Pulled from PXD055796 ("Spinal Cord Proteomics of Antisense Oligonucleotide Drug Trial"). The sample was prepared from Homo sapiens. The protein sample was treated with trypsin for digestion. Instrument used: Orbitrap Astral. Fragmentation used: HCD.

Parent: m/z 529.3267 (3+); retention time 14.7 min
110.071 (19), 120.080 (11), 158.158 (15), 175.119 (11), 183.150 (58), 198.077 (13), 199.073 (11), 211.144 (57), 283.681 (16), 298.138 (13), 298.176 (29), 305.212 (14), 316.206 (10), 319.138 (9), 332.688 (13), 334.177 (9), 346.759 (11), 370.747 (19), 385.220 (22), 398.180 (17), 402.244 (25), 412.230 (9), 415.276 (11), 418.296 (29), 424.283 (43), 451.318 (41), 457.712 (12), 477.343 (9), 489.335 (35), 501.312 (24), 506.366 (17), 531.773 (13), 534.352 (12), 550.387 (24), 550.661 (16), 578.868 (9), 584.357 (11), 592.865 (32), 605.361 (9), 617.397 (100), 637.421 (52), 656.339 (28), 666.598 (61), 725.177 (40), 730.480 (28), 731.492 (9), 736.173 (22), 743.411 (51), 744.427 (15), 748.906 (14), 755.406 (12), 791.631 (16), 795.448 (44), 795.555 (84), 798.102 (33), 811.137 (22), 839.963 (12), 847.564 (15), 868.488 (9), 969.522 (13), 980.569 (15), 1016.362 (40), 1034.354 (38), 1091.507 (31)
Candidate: [TMTpro]-LAQLLNQVLNR
Confidence: 0.99
Modifications: a TMTpro tag on the N-terminus
Molecular formula: C64[13C]7H125N19[15N]2O19
Theoretical neutral mass: 1584.9636 Da
Error: -3.4 ppm
Share of listed intensity explained: 22%
Bond coverage: 8 of 10
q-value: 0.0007
From protein: E3 ubiquitin-protein ligase RNF123 (RNF123, Q5XPI4)
Protein positions: 1111-1121
Peak identities: 175.119 [y(1)] | 305.212 [whole tag] | 385.220 [y(3)-NH3] | 402.244 [y(3)] | 418.296 [b(1)] | 489.335 [b(2)] | 501.312 [y(4)] | 617.397 [b(3)] | 730.480 [b(4)] | 743.411 [y(6)]